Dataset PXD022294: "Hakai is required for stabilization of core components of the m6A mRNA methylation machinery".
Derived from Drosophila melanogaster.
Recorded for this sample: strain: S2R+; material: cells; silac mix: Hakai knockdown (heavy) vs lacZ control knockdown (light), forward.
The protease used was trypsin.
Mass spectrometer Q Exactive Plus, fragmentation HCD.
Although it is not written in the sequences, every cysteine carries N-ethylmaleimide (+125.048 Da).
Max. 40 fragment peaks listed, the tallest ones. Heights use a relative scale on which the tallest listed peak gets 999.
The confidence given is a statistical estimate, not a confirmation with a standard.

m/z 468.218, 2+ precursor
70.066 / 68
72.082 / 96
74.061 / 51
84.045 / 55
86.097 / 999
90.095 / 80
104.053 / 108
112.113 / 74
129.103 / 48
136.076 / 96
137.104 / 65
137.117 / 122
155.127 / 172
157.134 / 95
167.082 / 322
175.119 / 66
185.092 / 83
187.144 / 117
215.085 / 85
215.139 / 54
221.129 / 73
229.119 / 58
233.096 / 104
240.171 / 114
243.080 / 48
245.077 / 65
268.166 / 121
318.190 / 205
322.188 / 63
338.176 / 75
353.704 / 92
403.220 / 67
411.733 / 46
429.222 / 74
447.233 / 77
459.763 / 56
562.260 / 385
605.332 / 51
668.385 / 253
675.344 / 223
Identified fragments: 86.097: immonium L/I, 562.260: y4+, 675.344: y5+, 318.190: y2+, 155.127: y1+, 137.117: y1-H2O+, 104.053: immonium M, 233.096: a2+, 136.076: immonium Y, 447.233: y3+, 338.176: y5++, 429.222: y3-H2O+, 245.077: DE internal, 229.119: ID internal, 84.045: immonium E-H2O, 243.080: b2-H2O+
ID: EMIDEYK[Label:13C(6)15N(2)]
Conf.: 99%
Modifications: a heavy SILAC label on K7
Elemental formula: C34[13C]6H62N6[15N]2O15S
Intensity explained: 56%
Cleavages seen: 5 of 6
Neutral mass: 934.421 Da